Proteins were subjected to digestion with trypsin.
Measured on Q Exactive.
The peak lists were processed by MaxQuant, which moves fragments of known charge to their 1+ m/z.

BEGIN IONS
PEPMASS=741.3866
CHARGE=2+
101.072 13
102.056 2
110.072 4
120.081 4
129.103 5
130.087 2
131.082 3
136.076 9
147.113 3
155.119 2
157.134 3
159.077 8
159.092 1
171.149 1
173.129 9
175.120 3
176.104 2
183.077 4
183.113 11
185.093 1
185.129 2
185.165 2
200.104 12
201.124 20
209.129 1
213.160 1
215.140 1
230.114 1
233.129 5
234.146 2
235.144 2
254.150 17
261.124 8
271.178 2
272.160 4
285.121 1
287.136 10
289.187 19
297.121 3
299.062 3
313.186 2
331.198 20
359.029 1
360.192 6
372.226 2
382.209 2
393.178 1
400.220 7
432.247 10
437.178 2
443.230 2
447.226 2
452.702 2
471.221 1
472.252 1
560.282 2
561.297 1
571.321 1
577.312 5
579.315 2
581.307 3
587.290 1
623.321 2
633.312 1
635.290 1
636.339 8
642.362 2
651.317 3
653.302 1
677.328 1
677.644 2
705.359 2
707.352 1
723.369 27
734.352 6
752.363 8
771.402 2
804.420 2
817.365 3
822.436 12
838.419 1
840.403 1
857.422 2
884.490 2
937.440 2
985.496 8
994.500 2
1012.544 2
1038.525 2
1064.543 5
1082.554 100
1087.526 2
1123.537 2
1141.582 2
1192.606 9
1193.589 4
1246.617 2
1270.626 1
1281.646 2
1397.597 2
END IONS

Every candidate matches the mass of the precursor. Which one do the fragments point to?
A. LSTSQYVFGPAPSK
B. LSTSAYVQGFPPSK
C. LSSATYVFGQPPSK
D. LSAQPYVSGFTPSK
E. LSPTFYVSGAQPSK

The answer is D. Matched b and y ions stand at 5 for A, 5 for B, 5 for C, 14 for D and 5 for E.

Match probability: 99%
Explained peaks: 1082.554 y10; 723.369 y7; 201.124 b2; 331.198 y3; 254.150 b3-H2O; 101.072 immonium Q; 200.104 internal-AQ; 822.436 y8; 183.113 b2-H2O; 287.136 internal-SAQ; 432.247 y4; 1192.606 y11-H2O; 173.129 a2; 136.076 immonium Y; 159.077 internal-SA; 985.496 y9; 261.124 internal-PY; 636.339 y6; 400.220 b4; 360.192 internal-PYV; 129.103 y1-H2O; 1064.543 y10-H2O; 233.129 internal-PY-CO; 1193.589 y11-NH3; 120.081 immonium F; 272.160 b3; 147.113 y1; 651.317 internal-PYVSGF; 131.082 internal-SA-CO; 234.146 y2; 705.359 y7-H2O; 804.420 y8-H2O; 1281.646 y12; 447.226 internal-PYVS; 313.186 y3-H2O; 579.315 y5; 382.209 b4-H2O; 372.226 a4; 130.087 y1-NH3; 393.178 internal-SGFT; 185.093 internal-PS